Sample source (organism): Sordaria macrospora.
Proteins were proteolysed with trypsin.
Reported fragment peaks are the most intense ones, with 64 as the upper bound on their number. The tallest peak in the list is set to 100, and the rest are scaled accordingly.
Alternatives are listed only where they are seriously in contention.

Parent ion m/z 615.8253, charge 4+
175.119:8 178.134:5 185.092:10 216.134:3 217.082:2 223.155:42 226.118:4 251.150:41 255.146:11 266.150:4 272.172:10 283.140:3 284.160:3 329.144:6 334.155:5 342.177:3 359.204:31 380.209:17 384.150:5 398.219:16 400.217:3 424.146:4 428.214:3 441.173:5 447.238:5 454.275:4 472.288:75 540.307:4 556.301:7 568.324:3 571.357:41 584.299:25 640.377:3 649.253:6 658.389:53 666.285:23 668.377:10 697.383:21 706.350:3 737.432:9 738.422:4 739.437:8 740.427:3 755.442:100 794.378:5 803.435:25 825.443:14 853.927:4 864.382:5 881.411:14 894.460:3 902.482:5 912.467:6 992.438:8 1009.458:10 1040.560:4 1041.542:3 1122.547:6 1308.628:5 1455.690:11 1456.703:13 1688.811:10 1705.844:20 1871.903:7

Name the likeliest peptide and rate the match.
HIFWLQSKPQGPNGDPSVLSPR (99%)

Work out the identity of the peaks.
175.119 → y1+
185.092 → internal PS
216.134 → internal SK
223.155 → a2+
226.118 → internal PQ
251.150 → b2+
255.146 → y2-NH3+
266.150 → internal PSV-H2O
272.172 → y2+
283.140 → internal PQG
284.160 → internal PSV
334.155 → internal FW
342.177 → y3-NH3+
359.204 → y3+
380.209 → b3-H2O+
384.150 → internal PNGD
398.219 → b3+
447.238 → internal IFW
454.275 → y4-H2O+
472.288 → y4+
556.301 → a4+
571.357 → y5+
584.299 → b4+
640.377 → y6-H2O+
658.389 → y6+
697.383 → b5+
737.432 → y7-H2O+
738.422 → y7-NH3+
755.442 → y7+
825.443 → b6+
894.460 → b7-H2O+
912.467 → b7+
1040.560 → b8+
1041.542 → y10+
1688.811 → b15-NH3+
1705.844 → b15+

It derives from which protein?
Pru domain-containing protein (SMACR_05728, A0A8S8ZEJ6), residues 101 to 122.